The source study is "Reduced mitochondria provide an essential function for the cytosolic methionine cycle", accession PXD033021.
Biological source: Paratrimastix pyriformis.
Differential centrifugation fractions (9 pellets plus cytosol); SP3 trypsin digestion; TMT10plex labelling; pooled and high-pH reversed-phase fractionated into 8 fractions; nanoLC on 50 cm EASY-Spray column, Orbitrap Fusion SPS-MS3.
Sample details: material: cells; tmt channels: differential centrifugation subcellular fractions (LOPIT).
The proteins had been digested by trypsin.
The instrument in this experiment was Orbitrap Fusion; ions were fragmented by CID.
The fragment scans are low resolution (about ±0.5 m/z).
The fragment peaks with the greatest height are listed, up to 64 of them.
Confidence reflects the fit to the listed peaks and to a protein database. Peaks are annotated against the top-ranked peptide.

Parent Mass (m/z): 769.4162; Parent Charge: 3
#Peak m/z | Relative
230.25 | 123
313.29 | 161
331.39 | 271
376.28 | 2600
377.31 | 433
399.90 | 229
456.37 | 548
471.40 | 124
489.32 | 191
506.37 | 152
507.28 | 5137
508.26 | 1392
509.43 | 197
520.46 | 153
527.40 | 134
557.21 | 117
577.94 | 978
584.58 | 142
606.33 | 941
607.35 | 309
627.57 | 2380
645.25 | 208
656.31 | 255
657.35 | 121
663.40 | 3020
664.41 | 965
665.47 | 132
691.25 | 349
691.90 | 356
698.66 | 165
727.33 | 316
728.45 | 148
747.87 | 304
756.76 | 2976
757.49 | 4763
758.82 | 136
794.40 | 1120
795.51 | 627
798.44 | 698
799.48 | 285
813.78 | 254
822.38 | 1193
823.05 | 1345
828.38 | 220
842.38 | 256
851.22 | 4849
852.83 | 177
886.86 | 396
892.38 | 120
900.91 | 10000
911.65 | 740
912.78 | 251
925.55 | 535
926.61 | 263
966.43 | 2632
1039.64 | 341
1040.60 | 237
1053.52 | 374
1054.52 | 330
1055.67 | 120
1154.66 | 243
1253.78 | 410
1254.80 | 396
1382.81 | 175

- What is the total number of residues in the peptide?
  Length: 17 residues.

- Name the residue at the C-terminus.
  K = lysine.

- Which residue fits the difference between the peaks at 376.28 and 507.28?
  gap=131.00; residue=methionine (M); residue mass=131.04

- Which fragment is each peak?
  376.28 is y1, 377.31 is y1 13C, 507.28 is y2, 508.26 is y2 13C, 577.94 is b9^2+, 606.33 is y3, 607.35 is y3 13C, 627.57 is b10^2+, 656.31 is b4, 657.35 is b4 13C, 663.40 is y4, 664.41 is y4 13C, 727.33 is b5, 728.45 is b5 13C, 747.87 is b12-H2O^2+, 756.76 is b12^2+, 794.40 is y5, 795.51 is y5 13C, 798.44 is b6, 799.48 is b6 13C, 822.38 is b13^2+, 851.22 is b14^2+, 900.91 is b15^2+, 911.65 is b7, 912.78 is b7 13C, 925.55 is y6, 926.61 is y6 13C, 966.43 is b16^2+, 1039.64 is b8, 1040.60 is b8 13C, 1053.52 is y7, 1154.66 is b9, 1253.78 is b10, 1254.80 is b10 13C

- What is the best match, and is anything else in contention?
  (tmt)-TPEVAALQDVQMMGVMK(tmt), 99%

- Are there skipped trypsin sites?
  Count: 0.

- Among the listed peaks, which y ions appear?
  y1, y2, y3, y4, y5, y6 and y7.

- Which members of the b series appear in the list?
  b4, b5, b6, b7, b8, b9, b10, b12, b13, b14, b15 and b16.